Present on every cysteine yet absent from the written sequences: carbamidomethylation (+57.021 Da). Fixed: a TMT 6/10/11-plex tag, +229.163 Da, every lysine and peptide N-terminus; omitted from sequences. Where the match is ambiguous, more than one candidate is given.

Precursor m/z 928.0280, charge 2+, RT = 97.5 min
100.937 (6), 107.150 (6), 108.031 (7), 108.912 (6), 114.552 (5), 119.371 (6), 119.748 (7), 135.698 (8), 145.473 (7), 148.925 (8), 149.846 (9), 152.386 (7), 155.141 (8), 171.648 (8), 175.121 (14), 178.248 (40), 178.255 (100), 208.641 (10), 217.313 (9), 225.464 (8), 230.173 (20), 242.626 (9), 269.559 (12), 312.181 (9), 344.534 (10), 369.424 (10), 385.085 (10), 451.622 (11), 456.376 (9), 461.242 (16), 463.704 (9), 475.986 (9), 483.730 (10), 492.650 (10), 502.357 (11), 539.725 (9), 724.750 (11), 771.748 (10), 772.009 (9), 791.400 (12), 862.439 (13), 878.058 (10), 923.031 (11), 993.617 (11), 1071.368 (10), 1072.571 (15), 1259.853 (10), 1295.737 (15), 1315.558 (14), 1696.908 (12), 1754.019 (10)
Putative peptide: ACVSGSAPLPVEVALR
Conf.: probable
Calculated mass: 1854.0236 Da
Matched intensity: 19%
Bonds covered: 6 of 15
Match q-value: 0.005
Taxon: Desulfitobacterium hafniense
Measured neutral mass: 1854.041 Da
Assignments: 175.12 y1; 993.62 y9; 1295.74 y13; 461.24 b2; 791.40 b6; 862.44 b7; 1072.57 b9; 230.17 whole tag

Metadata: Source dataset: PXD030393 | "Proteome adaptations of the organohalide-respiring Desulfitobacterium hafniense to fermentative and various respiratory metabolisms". This sample is of Desulfitobacterium hafniense DCB-2 origin. Experimental condition: strain: DCB-2; material: cells; extract: OFF-Gel peptide fraction; fraction: 08. The protease used was trypsin. Instrument = Orbitrap Fusion Lumos; fragmentation = HCD.